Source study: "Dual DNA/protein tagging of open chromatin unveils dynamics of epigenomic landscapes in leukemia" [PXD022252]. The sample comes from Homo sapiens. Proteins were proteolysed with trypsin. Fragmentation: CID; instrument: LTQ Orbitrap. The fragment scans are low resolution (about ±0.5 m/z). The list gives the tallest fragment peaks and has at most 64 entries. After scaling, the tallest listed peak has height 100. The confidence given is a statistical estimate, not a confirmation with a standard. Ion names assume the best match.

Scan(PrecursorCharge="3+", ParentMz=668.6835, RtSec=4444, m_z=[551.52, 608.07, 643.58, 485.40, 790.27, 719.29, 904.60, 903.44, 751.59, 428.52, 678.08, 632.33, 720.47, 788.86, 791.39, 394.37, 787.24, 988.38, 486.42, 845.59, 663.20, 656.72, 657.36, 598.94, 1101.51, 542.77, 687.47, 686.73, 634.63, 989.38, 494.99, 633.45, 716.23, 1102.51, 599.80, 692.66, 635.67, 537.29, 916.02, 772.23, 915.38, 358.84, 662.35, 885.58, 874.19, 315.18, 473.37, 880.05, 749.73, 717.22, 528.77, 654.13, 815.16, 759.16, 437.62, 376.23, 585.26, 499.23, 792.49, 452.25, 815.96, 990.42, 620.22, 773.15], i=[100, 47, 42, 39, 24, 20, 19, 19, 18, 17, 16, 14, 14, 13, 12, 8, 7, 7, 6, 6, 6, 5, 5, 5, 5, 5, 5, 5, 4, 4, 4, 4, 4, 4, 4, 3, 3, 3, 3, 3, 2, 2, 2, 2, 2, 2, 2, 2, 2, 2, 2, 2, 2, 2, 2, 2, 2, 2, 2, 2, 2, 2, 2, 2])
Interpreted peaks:
315.18,y3
394.37,b6++
485.40,y5
486.42,y5 iso1
551.52,b9++
608.07,b10++
632.33,y6
633.45,y6 iso1
643.58,b11++
678.08,b12-H2O++
716.23,b5
717.22,b5 iso1
719.29,y7
751.59,b13-H2O++
787.24,b6
788.86,b14++
790.27,y8
791.39,y8 iso1
880.05,b16++
903.44,y9
915.38,b17++
988.38,b8
989.38,b8 iso1
1101.51,b9
1102.51,b9 iso1
Top candidate: [TMT6plex]-GDADQASNILASFGLS[Dehydrated]AR
How sure: probable
Lower-ranked matches: -
PTMs: a TMT 6/10/11-plex tag on the N-terminus and dehydration on S16; Elemental formula: C83[13C]4H139N24[15N]O29; Precursor error: +0.6 ppm; Bond coverage: 12 of 17; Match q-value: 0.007; Taxon: Homo sapiens; Order not shown by the fragments: G1-Q5, S7-N8